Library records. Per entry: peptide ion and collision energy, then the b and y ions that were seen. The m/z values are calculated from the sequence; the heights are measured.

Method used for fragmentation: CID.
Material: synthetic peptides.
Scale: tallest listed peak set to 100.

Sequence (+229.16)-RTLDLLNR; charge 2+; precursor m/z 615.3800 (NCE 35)
175.119 2 y1
358.219 6 b4^2
386.271 5 b1
402.246 1 y3
414.761 2 b5^2
471.303 3 b6^2
487.319 1 b2
515.330 100 y4
528.324 7 b7^2
600.403 4 b3
630.357 2 y5
715.430 89 b4
743.441 3 y6
828.514 3 b5
844.489 13 y7
941.598 3 b6
1055.641 11 b7

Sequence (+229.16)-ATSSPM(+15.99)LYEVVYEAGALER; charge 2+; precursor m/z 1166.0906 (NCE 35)
402.255 13 b2
417.246 4 y3
488.283 9 y4
489.287 49 b3
504.261 4 y9^2
545.304 11 y5
576.319 100 b4
616.341 67 y6
673.372 4 b5
699.849 4 y12^2
745.384 29 y7
756.391 16 y13^2
820.407 11 b6
829.908 20 y14^2
878.435 4 y15^2
908.447 73 y8
921.951 7 y16^2
933.491 22 b7
965.467 11 y17^2
1007.516 47 y9
1015.991 18 y18^2
1096.555 27 b8
1106.584 62 y10
1225.597 29 b9
1235.627 47 y11
1324.666 27 b10
1398.690 42 y12
1423.734 31 b11
1511.774 29 y13
1586.797 9 b12
1658.809 7 y14
1715.840 31 b13
1755.862 56 y15
1786.877 2 b14
1842.894 20 y16
1843.899 20 b15
1914.936 4 b16
1929.926 16 y17

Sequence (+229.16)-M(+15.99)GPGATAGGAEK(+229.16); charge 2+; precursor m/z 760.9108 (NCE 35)
376.276 88 y1
377.206 43 b1
434.227 21 b2
467.264 3 y8^2
505.318 33 y2
531.280 21 b3
544.301 12 y10^2
572.812 29 y11^2
576.355 19 y3
588.301 9 b4
633.377 24 y4
659.338 24 b5
690.398 57 y5
831.423 26 b7
862.483 53 y7
888.445 9 b8
933.520 14 y8
945.466 9 b9
990.542 7 y9
1016.503 14 b10
1087.594 60 y10
1144.616 100 y11
1145.546 67 b11

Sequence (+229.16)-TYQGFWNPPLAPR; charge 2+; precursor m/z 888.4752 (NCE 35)
272.172 6 y2
331.218 14 b1
343.209 10 y3
456.293 3 y4
494.281 19 b2
553.346 12 y5
577.809 1 y10^2
622.340 27 b3
641.838 2 y11^2
650.398 88 y6
679.361 16 b4
723.370 9 y12^2
764.441 23 y7
826.430 34 b5
950.521 23 y8
1012.509 21 b6
1097.589 11 y9
1126.552 100 b7
1154.611 37 y10
1223.605 4 b8
1282.669 14 y11
1320.657 1 b9
1433.741 8 b10
1445.732 19 y12
1504.779 8 b11
1601.831 5 b12

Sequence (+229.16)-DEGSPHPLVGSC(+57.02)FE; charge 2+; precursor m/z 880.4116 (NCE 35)
295.129 1 y2
345.197 7 b1
455.159 3 y3
474.240 7 b2
475.232 6 b7^2
523.242 2 y9^2
531.261 21 b3
542.192 1 y4
581.309 28 b9^2
599.213 5 y5
609.819 9 b10^2
618.293 22 b4
653.335 5 b11^2
698.281 15 y6
715.346 7 b5
733.351 14 b12^2
806.885 19 b13^2
811.365 3 y7
852.405 100 b6
908.418 59 y8
949.458 2 b7
1045.477 3 y9
1062.542 22 b8
1142.530 9 y10
1161.610 26 b9
1218.632 3 b10
1286.583 3 y12
1305.664 2 b11
1415.626 4 y13

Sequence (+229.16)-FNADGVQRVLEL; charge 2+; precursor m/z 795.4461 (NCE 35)
377.239 6 b1
491.282 7 b2
559.301 12 b8^2
562.319 5 b3
608.835 8 b9^2
629.398 3 y5
665.377 15 b10^2
677.346 93 b4
729.899 34 b11^2
734.367 8 b5
757.457 4 y6
833.435 15 b6
856.525 1 y7
913.547 100 y8
961.494 7 b7
1028.573 5 y9
1099.611 5 y10
1213.654 9 y11

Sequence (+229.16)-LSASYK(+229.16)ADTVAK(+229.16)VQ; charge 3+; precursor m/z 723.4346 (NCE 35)
343.254 5 b1
430.286 3 b2
501.323 3 b3
554.842 7 b6^2
588.355 2 b4
590.361 8 b7^2
603.403 4 y3
647.874 100 b8^2
674.440 56 y4
698.398 8 b9^2
709.443 3 y9^2
747.932 9 b10^2
751.419 1 b5
773.508 4 y5
783.451 6 b11^2
790.974 4 y10^2
834.490 6 y11^2
870.009 4 y12^2
874.556 33 y6
913.525 25 y13^2
962.080 3 b12^2
989.583 5 y7
1011.614 1 b13^2
1060.620 4 y8
1294.741 1 b8

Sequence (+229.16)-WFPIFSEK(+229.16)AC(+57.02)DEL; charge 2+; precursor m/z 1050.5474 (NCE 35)
416.250 16 b1
536.202 2 y4
563.318 22 b2
660.371 2 b3
664.324 1 y9^2
747.431 13 b8^2
769.392 2 y11^2
773.455 6 b4
782.950 7 b9^2
842.926 2 y12^2
862.965 6 b10^2
920.523 100 b5
964.497 9 y6
985.000 23 b12^2
1007.555 4 b6
1093.540 3 y7
1136.598 5 b7
1180.572 12 y8
1327.640 10 y9
1440.724 3 y10
1537.777 37 y11
1684.845 14 y12

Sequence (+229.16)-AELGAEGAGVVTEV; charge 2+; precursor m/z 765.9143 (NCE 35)
247.129 3 y2
301.207 10 b1
348.177 20 y3
430.250 7 b2
447.245 23 y4
543.334 100 b3
546.313 3 y5
600.355 10 b4
603.335 17 y6
671.393 30 b5
674.372 7 y7
731.393 23 y8
800.435 20 b6
857.457 3 b7
860.436 7 y9
928.494 30 b8
931.473 3 y10
985.515 10 b9
988.495 13 y11
1084.584 70 b10
1101.579 3 y12
1183.652 57 b11
1284.700 13 b12

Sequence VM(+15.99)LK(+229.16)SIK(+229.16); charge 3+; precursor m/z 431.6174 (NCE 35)
247.111 16 b2
359.230 72 b4^2
360.195 14 b3
376.276 100 y1
402.746 20 b5^2
459.288 57 b6^2
467.328 33 y4^2
489.360 17 y2
523.871 72 y5^2
576.392 32 y3
597.388 3 y6^2